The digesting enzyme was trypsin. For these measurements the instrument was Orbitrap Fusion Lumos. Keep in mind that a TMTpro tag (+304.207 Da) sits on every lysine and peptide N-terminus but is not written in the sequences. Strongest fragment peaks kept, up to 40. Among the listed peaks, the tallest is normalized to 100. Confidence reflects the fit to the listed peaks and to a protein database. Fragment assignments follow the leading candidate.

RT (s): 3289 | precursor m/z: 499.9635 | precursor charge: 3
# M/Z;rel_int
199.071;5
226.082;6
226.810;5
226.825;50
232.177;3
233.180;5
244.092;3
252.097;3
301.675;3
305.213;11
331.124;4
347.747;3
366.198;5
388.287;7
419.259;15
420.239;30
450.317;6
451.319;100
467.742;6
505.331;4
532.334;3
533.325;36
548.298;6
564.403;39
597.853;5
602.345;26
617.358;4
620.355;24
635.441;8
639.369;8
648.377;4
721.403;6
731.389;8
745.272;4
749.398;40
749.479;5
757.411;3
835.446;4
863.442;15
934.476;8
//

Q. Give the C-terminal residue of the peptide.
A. K, lysine.

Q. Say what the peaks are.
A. EN-H2O internal = 226.082; EN internal = 244.092; intact tag = 305.213; SEN internal = 331.124; b(1) = 420.239; y(1) = 451.319; a(2) = 505.331; b(2) = 533.325; y(2) = 564.403; b(3)-H2O = 602.345; b(3) = 620.355; y(3) = 635.441; a(4) = 721.403; b(4)-H2O = 731.389; b(4) = 749.398; y(4) = 749.479; a(5) = 835.446; b(5) = 863.442; b(6) = 934.476

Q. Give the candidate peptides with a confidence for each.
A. DISENALK, high